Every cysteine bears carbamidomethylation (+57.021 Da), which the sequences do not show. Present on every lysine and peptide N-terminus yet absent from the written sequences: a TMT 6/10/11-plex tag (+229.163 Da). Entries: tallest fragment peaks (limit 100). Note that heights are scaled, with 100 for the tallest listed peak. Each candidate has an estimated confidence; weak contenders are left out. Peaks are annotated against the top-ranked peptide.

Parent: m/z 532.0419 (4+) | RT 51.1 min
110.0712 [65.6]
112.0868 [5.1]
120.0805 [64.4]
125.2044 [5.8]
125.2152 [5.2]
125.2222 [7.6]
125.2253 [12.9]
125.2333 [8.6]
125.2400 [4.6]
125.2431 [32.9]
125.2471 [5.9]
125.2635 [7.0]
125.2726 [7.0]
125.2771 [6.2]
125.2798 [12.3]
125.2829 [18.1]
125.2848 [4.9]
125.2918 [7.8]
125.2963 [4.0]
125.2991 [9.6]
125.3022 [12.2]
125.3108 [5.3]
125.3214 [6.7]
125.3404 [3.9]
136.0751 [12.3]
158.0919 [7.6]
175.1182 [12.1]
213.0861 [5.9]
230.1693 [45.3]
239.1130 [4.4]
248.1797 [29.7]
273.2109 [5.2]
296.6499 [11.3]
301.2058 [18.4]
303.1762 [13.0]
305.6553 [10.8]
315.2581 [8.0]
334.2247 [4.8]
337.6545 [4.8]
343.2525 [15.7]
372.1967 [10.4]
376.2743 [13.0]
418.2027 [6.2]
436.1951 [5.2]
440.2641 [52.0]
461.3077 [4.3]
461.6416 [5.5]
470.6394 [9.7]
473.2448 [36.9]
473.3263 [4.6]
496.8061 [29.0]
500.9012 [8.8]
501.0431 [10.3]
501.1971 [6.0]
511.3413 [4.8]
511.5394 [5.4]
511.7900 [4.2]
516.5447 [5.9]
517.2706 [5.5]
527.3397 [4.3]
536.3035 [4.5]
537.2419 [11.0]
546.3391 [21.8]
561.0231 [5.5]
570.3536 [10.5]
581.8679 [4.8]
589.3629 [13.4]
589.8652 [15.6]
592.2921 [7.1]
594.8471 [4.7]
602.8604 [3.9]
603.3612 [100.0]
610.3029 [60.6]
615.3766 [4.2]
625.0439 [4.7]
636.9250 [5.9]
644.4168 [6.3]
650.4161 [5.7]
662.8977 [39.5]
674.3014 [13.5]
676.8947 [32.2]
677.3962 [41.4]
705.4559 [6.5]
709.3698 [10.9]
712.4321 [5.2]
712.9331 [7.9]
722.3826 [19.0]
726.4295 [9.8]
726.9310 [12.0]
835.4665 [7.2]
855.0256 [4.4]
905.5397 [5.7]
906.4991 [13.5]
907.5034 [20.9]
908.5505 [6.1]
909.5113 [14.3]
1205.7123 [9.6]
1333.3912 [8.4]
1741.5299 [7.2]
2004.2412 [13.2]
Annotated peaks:
ion	m/z
imm H	110.07
imm R-NH3	112.09
imm F	120.08
y1-NH3	158.09
y1	175.12
tag ion	230.17
a1	273.21
b1	301.21
y5-CH4SO 2+	305.66
b4 2+	334.22
y5 2+	337.65
y3-CH4SO	372.20
y3	436.20
b6 2+	440.26
y4-CH4SO	473.24
b7 2+	496.81
b3	511.34
y4	537.24
b8 2+	546.34
b9-NH3 2+	594.85
b9 2+	603.36
y5-CH4SO	610.30
b4-NH3	650.42
y5	674.30
b10 2+	676.89
b10 2+ isotope	677.40
y6-CH4SO	709.37
b11 2+	726.43
b11 2+ isotope	726.93
b9	1205.71
Peptide call: APIRPDIVNFVHTNM[Oxidation]R (0.99)
PTMs: oxidation on M15; Formula: C91[13C]4H154N27[15N]O25S; Error: -3.8 ppm; Share of listed intensity explained: 52%; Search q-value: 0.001; Protein's organism: Gadus morhua; Precursor neutral mass: 2124.138 Da; Residues whose order the peaks leave open: P2-I3, P5-D6, N14-M15

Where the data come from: Organism of origin: Gadus morhua. Juvenile male Atlantic cod were injected with the Ppar agonists WY-14,643 or GW501516 at low and high dose, or with solvent control. Liver proteomics with TMT 10-plex labelling was used to study effects on lipid metabolism. Conditions of this sample: material: liver. The protease used was trypsin. Instrument: Q Exactive, HCD.